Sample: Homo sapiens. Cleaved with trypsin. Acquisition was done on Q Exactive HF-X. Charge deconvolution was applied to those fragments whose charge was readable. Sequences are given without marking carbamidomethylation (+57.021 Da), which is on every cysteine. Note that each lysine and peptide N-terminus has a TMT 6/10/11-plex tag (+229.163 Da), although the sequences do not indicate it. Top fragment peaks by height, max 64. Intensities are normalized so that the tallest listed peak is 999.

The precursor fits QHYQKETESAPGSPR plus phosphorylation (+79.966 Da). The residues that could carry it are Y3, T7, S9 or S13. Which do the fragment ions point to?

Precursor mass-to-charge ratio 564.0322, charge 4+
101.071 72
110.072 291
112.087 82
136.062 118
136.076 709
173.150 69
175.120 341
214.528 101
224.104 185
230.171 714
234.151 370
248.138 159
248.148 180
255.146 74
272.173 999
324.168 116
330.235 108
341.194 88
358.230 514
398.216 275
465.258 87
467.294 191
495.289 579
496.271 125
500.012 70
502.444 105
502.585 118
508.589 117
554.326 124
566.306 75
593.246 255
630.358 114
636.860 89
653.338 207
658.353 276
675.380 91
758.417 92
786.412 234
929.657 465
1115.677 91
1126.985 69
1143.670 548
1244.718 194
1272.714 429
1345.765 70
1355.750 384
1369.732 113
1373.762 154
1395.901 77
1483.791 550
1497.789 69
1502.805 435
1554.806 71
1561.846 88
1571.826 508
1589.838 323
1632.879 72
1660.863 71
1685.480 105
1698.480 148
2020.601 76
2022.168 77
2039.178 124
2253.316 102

When tested against y_5 at 593.246 and b_9 at 1589.838, the placement at S13 holds and the placement at S9 does not. A modification at S13 accounts for y_5 at 593.246, b_8 at 1502.805 and b_9 at 1589.838, whereas one at T7 does not. b_5 at 1143.670, b_6 at 1272.714 and b_8 at 1502.805: consistent with S13, not with Y3. The modification is located at S13, i.e. QHYQKETESAPGS(ph)PR.

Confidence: almost certain, 99%
Peak identities: 272.173: y_2; 230.171: intact tag; 136.076: imm. Y; 495.289: b_2; 1143.670: b_5; 358.230: b_1; 1571.826: b_9-H2O; 1502.805: b_8; 1272.714: b_6; 1355.750: b_7-H2O; 175.120: y_1; 1589.838: b_9; 110.072: imm. H; 658.353: b_3; 398.216: y_4-H3PO4; 593.246: y_5; 786.412: b_4; 653.338: y_7-H3PO4; 1244.718: a_6; 467.294: a_2; 248.148: b_2++; 248.138: y_5-H3PO4++; 1373.762: b_7; 630.358: a_3; 1369.732: y_11-H3PO4; 330.235: a_1; 758.417: a_4; 1115.677: a_5; 636.860: b_6++; 1561.846: a_9; 341.194: y_3-H3PO4; 112.087: imm. R-NH3; 566.306: y_6-H3PO4; 255.146: y_2-NH3; 101.071: imm. Q; 1632.879: a_10; 1660.863: b_10; 1345.765: a_7; 1497.789: y_12-H3PO4